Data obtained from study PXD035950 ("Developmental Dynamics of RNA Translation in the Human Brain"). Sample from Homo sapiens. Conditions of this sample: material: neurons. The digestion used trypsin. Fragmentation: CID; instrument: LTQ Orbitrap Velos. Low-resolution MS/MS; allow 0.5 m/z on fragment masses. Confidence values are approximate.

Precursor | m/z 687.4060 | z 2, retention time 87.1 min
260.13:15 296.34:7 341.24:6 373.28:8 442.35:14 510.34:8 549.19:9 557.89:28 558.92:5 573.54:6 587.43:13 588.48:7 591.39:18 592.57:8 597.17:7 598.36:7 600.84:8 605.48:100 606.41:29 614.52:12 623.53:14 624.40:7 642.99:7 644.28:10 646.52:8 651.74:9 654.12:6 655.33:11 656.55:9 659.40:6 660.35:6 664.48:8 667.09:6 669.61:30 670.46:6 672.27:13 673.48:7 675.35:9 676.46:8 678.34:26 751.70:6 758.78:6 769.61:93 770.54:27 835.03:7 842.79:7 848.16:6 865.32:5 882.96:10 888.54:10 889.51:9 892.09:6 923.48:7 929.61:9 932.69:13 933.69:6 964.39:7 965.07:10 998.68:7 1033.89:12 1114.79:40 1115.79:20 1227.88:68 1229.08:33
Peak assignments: 260.13 is y2+; 373.28 is y3+; 672.27 is y6+; 769.61 is y7+; 932.69 is y8+; 1033.89 is y9+; 341.24 is b3+; 442.35 is b4+; 605.48 is b5+; 888.54 is b8+; 1114.79 is b10+; 1227.88 is b11+; 587.43 is b5-H2O+; 678.34 is prec-H2O++; 606.41 is b5+ isotope; 770.54 is y7+ isotope; 933.69 is y8+ isotope; 1115.79 is b10+ isotope; 1229.08 is b11+ isotope
Candidate peptides:
#1 KIVTYPGELLLQ | 0.99
Modified residues: none
Formula: C65H108N14O18
Calculated mass: 1372.7966 Da
Error: +0.6 ppm
Cleavages seen: 8 of 11
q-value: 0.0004
From protein: Costars family protein ABRACL (ABRACL, Q9P1F3)
Peptide ends: one end was not made by the enzyme